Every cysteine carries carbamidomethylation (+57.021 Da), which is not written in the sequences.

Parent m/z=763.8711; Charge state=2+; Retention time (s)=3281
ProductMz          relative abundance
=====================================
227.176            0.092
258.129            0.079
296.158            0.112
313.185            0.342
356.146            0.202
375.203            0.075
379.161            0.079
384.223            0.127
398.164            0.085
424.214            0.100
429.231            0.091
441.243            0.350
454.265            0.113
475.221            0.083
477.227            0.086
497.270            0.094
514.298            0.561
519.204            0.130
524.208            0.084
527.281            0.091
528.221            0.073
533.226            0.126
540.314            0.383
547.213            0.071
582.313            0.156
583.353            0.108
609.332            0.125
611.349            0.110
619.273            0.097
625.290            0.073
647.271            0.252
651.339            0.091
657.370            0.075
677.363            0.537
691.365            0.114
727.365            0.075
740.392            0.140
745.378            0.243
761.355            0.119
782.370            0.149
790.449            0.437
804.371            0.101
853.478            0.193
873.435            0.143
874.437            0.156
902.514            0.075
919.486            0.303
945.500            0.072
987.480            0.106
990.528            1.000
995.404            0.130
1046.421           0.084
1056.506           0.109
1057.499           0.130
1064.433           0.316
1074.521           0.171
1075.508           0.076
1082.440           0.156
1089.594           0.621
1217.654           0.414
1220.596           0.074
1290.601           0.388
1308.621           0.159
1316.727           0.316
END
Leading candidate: LLPEEYQGGSFSIS
Chance of being right: 0.99
Precursor mass error: -1.6 ppm | Matched intensity: 18% | Bonds covered: 7 of 13 | Species: Homo sapiens | Termini: one end was not made by the enzyme | Order not shown by the fragments: P3-E5, F11-S12, I13-S14
Ions assigned: 227.176: b2, 582.313: b5, 727.365: b6-H2O, 745.378: b6, 782.370: y8, 873.435: b7, 874.437: b7 M+1, 987.480: b9, 1056.506: b10-H2O, 1057.499: b10-NH3, 1074.521: b10, 1290.601: b12-H2O, 1308.621: b12

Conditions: Derived from Homo sapiens. Experimental condition: strain: FreeStyle 293-F; material: cells; treatment: vehicle (DMSO); time: 10 min. Enzymatic digestion was performed using trypsin.